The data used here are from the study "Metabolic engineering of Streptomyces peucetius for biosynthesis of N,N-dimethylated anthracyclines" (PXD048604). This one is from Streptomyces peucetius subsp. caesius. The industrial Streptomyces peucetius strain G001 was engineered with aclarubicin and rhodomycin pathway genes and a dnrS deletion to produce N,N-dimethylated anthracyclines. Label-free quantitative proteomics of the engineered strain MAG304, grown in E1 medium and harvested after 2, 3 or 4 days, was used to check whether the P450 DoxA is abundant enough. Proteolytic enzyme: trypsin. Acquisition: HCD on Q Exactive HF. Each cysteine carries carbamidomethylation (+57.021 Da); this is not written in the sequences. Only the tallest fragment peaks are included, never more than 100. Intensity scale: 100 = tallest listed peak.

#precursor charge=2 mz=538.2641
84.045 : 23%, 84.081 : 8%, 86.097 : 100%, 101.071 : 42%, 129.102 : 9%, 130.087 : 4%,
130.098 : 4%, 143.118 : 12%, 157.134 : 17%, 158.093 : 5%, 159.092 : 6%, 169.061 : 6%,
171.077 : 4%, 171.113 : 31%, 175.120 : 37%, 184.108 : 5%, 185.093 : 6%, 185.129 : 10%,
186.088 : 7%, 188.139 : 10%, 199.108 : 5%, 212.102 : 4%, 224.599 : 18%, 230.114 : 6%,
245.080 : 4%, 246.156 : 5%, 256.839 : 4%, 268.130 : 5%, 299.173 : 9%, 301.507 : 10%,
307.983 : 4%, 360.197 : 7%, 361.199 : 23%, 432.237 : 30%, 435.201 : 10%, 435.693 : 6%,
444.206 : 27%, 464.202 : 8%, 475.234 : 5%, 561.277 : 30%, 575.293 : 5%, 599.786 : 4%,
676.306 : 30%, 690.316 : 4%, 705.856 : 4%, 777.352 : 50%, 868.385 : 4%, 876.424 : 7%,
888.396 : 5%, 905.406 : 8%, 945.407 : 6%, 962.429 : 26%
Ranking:
1. LGQTDEAWR [very strong, 99%]
Molecular formula: C46H70N14O16
Mass error: +3.9 ppm
Explained intensity: 72%
Backbone bonds with an ion: 8 of 8
Stretches of unproven order: none
Peak assignments: 86.097 is imm(L/I); 777.352 is y6; 101.071 is imm(Q); 175.120 is y1; 171.113 is b2; 432.237 is y3; 676.306 is y5; 561.277 is y4; 444.206 is y7-H2O++; 962.429 is y8; 84.045 is imm(E-H2O); 361.199 is y2; 143.118 is a2; 299.173 is b3; 905.406 is y7; 186.088 is internal GQ; 159.092 is imm(W); 945.407 is y8-NH3; 230.114 is internal QT; 158.093 is y1-NH3; 888.396 is y7-NH3; 212.102 is internal QT-H2O